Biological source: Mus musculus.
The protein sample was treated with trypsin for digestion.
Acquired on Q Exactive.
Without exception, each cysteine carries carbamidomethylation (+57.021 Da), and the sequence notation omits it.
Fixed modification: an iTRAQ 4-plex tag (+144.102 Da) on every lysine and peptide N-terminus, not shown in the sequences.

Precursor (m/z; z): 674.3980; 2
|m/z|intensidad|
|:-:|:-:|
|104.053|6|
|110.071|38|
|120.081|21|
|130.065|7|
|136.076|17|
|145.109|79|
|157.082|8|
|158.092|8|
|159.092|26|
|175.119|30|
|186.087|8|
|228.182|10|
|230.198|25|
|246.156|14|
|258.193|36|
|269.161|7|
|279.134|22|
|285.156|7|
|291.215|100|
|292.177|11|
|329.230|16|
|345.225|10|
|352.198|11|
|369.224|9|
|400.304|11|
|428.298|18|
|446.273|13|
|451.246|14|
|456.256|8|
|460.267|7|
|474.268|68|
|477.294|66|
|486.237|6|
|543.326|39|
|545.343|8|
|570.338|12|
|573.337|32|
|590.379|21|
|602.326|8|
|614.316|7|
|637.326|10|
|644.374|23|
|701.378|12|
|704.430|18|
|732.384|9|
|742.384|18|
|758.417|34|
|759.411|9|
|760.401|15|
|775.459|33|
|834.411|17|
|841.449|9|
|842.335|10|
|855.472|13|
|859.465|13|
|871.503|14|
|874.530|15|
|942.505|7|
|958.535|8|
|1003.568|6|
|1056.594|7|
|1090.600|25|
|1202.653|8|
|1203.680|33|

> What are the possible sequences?
- LSEVANLWK: high, 99%

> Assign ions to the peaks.
145.109 → cleaved tag
158.092 → internal AN-CO
159.092 → Imm-W
186.087 → internal AN
230.198 → a1
258.193 → b1
285.156 → internal VAN
291.215 → y1
345.225 → b2
446.273 → a3
456.256 → b3-H2O
460.267 → y2-NH3
474.268 → b3
477.294 → y2
545.343 → a4
573.337 → b4
590.379 → y3
644.374 → b5
758.417 → b6
775.459 → y5
871.503 → b7
874.530 → y6
1003.568 → y7
1090.600 → y8